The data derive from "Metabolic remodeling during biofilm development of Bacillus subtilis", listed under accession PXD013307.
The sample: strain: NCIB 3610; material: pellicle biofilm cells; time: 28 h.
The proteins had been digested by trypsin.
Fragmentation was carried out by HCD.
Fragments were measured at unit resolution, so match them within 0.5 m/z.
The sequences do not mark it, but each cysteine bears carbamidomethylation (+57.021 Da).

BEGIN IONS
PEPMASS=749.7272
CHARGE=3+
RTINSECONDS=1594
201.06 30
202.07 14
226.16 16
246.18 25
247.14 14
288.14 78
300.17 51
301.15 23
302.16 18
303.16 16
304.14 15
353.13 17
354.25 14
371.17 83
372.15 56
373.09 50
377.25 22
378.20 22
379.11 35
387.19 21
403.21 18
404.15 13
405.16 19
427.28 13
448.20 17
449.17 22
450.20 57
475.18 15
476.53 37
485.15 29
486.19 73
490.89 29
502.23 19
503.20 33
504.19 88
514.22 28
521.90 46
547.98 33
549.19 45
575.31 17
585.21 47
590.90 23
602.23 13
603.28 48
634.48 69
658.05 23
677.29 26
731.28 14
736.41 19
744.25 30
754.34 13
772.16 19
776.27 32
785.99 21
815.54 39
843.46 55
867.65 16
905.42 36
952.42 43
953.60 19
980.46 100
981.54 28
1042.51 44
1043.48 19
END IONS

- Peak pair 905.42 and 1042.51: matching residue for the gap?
  Gap 137.09: histidine (H), residue mass 137.06.

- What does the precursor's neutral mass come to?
  Applying (m/z − 1.00728) × 3 yields 2246.160 Da.

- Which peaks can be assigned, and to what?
  288.14 y2 | 490.89 b10^2+ | 514.22 y4 | 521.90 y8^2+ or y13^3+ | 603.28 b12^2+ | 634.48 y10^2+ | 677.29 y5 | 736.41 b14^2+ | 754.34 b8-H2O | 776.27 y6 | 785.99 b15^2+ | 843.46 b9 | 867.65 b16^2+ | 905.42 y7 | 980.46 b10 or b18^2+ | 1042.51 y8 | 1043.48 y8 isotope

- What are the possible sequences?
  RLATSGVSAHPQHEVYPEIR (confidence 99%)

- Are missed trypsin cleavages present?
  No cut occurred after R1, so the count is 1.

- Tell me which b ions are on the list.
  b9, b10, b12, b14, b15 and b16.

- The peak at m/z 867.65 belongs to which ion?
  At m/z 867.65 the ion is b16^2+, which denotes the first 16 residues (RLATSGVSAHPQHEVY), charge 2+.